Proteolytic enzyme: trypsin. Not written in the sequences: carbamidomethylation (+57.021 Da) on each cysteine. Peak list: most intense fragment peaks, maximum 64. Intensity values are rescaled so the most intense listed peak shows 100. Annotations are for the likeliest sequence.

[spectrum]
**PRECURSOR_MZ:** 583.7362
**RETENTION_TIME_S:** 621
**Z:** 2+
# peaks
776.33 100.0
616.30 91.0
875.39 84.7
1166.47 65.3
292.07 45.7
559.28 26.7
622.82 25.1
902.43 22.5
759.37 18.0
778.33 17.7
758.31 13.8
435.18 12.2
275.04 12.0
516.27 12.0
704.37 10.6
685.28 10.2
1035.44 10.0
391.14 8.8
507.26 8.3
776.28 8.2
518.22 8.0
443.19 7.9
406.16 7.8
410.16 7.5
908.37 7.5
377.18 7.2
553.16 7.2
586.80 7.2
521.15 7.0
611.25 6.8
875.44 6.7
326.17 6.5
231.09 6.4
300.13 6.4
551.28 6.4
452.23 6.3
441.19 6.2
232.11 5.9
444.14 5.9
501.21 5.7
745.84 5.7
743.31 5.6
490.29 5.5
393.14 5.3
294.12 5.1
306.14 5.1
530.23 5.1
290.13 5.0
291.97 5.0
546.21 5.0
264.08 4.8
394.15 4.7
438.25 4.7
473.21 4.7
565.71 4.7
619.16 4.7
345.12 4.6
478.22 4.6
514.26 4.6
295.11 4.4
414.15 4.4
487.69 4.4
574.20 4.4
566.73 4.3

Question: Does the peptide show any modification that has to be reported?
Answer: None.

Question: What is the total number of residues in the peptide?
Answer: Residue count: 10.

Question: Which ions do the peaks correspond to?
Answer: [(559.28, "y5"), (616.30, "y6"), (776.33, "y7"), (875.39, "y8"), (1035.44, "y9"), (518.22, "y9^2+"), (292.07, "b2"), (391.14, "b3"), (758.31, "y7-H2O"), (264.08, "a2"), (1166.47, "precursor")]

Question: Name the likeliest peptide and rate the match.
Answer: MCVCGPESAR
Confidence: confident

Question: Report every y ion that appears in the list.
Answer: y5, y6, y7, y8 and y9.

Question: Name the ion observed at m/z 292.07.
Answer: Peak at m/z 292.07, assigned b2: the first 2 residues (MC), charge 1+.

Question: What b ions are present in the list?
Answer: b2 and b3.